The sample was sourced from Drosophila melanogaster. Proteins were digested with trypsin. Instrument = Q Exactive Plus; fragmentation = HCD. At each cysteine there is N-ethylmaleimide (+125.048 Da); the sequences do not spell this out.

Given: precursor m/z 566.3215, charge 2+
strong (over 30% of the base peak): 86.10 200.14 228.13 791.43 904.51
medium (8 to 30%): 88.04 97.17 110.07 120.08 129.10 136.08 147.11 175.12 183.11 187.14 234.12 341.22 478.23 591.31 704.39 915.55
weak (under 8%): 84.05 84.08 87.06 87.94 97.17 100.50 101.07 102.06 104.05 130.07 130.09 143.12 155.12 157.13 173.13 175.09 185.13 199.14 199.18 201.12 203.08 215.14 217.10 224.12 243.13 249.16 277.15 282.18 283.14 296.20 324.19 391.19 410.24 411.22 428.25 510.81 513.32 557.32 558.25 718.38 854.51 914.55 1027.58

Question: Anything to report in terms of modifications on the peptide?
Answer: None.

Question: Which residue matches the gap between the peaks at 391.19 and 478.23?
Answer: The spacing comes out at 87.04. That corresponds to serine (S), residue mass 87.03.

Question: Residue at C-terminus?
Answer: Arginine [R].

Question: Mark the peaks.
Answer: 175.12: y_1; 391.19: y_3; 478.23: y_4; 591.31: y_5; 704.39: y_6; 791.43: y_7; 904.51: y_8; 228.13: b_2; 341.22: b_3; 428.25: b_4; 324.19: b_3-17; 410.24: b_4-18; 411.22: b_4-17; 87.06: a_1; 200.14: a_2; 557.32: p-18^2+; 173.13: IS-28 internal; 183.11: IS-18 internal; 201.12: IS internal; 84.05: immonium E-18; 86.10: immonium L/I; 102.06: immonium E

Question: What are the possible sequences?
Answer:
#1 NLISLLSSER, 99%

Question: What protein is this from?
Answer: Golgi-specific brefeldin A-resistance guanine nucleotide exchange factor 1 (garz, A1Z8W8), residues 426 to 435.

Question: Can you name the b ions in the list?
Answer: b2, b3 and b4.

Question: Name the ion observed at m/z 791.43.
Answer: m/z 791.43, ion y_7, the last 7 residues (SLLSSER), charge 1+.

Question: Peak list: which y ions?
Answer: y1, y3, y4, y5, y6, y7 and y8.